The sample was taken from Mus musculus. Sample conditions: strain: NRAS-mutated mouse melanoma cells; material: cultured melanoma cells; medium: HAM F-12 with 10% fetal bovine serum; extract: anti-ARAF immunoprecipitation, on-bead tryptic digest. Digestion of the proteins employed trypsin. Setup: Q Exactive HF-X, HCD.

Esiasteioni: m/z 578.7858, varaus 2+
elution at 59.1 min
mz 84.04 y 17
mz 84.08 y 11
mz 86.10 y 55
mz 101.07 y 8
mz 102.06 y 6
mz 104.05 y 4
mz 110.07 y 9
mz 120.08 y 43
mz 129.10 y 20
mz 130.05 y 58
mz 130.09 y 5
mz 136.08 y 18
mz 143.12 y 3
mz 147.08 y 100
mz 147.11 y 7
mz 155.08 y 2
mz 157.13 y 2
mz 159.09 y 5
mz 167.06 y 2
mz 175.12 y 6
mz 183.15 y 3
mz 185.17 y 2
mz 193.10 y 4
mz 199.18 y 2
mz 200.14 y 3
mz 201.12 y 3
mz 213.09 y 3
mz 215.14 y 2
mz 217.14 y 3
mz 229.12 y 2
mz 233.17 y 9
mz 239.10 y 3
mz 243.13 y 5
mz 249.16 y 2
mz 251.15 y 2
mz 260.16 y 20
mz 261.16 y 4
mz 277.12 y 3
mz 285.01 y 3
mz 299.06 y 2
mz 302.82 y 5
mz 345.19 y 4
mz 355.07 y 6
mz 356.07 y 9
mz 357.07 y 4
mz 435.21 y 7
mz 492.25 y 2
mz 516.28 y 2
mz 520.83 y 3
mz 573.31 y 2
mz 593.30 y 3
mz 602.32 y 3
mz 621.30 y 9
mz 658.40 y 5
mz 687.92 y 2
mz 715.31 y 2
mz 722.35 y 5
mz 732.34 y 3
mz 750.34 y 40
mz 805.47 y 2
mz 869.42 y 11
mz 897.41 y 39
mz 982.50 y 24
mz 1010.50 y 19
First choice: STRFEEFLQ
Match probability: 99%
Theoretical neutral mass: 1155.5560 Da | Precursor mass error: +0.9 ppm | Explained intensity: 72% | Bond coverage: 6 of 8 | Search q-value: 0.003 | Protein's organism: Mus musculus | Neutral mass: 1155.557 Da | Stretches of unproven order: S1-R3
Fragment matches:
mz 84.04 y 17 annotation immonium E-H2O
mz 84.08 y 11 annotation n/a
mz 86.10 y 55 annotation immonium L/I
mz 101.07 y 8 annotation immonium Q
mz 102.06 y 6 annotation immonium E
mz 104.05 y 4 annotation n/a
mz 110.07 y 9 annotation n/a
mz 120.08 y 43 annotation immonium F
mz 129.10 y 20 annotation n/a
mz 130.05 y 58 annotation y1-NH3
mz 130.09 y 5 annotation n/a
mz 136.08 y 18 annotation n/a
mz 143.12 y 3 annotation n/a
mz 147.08 y 100 annotation y1
mz 147.11 y 7 annotation n/a
mz 155.08 y 2 annotation n/a
mz 157.13 y 2 annotation n/a
mz 159.09 y 5 annotation n/a
mz 167.06 y 2 annotation n/a
mz 175.12 y 6 annotation n/a
mz 183.15 y 3 annotation n/a
mz 185.17 y 2 annotation n/a
mz 193.10 y 4 annotation n/a
mz 199.18 y 2 annotation n/a
mz 200.14 y 3 annotation n/a
mz 201.12 y 3 annotation n/a
mz 213.09 y 3 annotation n/a
mz 215.14 y 2 annotation n/a
mz 217.14 y 3 annotation n/a
mz 229.12 y 2 annotation n/a
mz 233.17 y 9 annotation internal-FL-CO
mz 239.10 y 3 annotation n/a
mz 243.13 y 5 annotation y2-NH3
mz 249.16 y 2 annotation n/a
mz 251.15 y 2 annotation n/a
mz 260.16 y 20 annotation y2
mz 261.16 y 4 annotation internal-FL
mz 277.12 y 3 annotation internal-FE
mz 285.01 y 3 annotation n/a
mz 299.06 y 2 annotation n/a
mz 302.82 y 5 annotation n/a
mz 345.19 y 4 annotation b3
mz 355.07 y 6 annotation n/a
mz 356.07 y 9 annotation n/a
mz 357.07 y 4 annotation n/a
mz 435.21 y 7 annotation n/a
mz 492.25 y 2 annotation b4
mz 516.28 y 2 annotation n/a
mz 520.83 y 3 annotation n/a
mz 573.31 y 2 annotation n/a
mz 593.30 y 3 annotation a5
mz 602.32 y 3 annotation n/a
mz 621.30 y 9 annotation b5
mz 658.40 y 5 annotation n/a
mz 687.92 y 2 annotation n/a
mz 715.31 y 2 annotation n/a
mz 722.35 y 5 annotation a6
mz 732.34 y 3 annotation n/a
mz 750.34 y 40 annotation b6
mz 805.47 y 2 annotation n/a
mz 869.42 y 11 annotation a7
mz 897.41 y 39 annotation b7
mz 982.50 y 24 annotation a8
mz 1010.50 y 19 annotation b8